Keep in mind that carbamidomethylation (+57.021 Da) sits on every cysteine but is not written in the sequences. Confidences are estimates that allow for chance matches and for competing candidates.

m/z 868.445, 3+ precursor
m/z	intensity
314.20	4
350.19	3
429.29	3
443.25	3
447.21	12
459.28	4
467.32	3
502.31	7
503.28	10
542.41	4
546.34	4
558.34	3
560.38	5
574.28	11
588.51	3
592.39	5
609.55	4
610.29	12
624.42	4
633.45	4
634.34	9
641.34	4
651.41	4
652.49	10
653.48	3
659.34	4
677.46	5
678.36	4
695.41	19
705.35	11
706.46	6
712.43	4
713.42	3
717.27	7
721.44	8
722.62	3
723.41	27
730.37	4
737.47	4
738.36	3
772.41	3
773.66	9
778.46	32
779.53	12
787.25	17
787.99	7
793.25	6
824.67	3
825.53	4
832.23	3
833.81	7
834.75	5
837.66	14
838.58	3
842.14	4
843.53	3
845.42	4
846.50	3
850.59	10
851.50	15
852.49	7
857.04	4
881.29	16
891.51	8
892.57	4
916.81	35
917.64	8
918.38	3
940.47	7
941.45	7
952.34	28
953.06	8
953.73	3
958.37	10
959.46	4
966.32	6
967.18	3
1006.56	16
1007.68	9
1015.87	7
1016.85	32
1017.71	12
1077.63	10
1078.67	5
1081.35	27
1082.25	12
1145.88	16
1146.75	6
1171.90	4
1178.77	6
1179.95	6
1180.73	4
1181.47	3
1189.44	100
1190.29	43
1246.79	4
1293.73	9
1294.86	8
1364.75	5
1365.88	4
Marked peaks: 773.66 y13^2, 837.66 y14^2 +Q, 881.29 y15^2 +S, 916.81 y16^2 +A, 952.34 y17^2 +A, 1016.85 y18^2 +E, 1081.35 y19^2 +E, 721.44 y19^3, 1145.88 y20^2 +E, 1189.44 y21^2 +S, 314.20 b3 +LLS, 443.25 b4 +E, 772.41 b7 +EEA, 843.53 b8 +A, 705.35 b13-18^2
Sequence: LLSEEEAASQIQQFNPGRTPYPK - 0.99
Modified residues: none
Elemental formula: C115H179N31O38
Share of listed intensity explained: 33%
Bonds covered: 9 of 22
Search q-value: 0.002

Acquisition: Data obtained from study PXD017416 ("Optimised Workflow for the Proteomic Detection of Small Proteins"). The material is from Bacillus subtilis subsp. subtilis str. 168. The sample: strain: 168 trp+; material: cells (intracellular proteins); extract: Lys-C digest; method: LTQ Orbitrap Elite, CID. Precursor fragmentation: CID. Expect fragment mass errors of up to 0.5 m/z.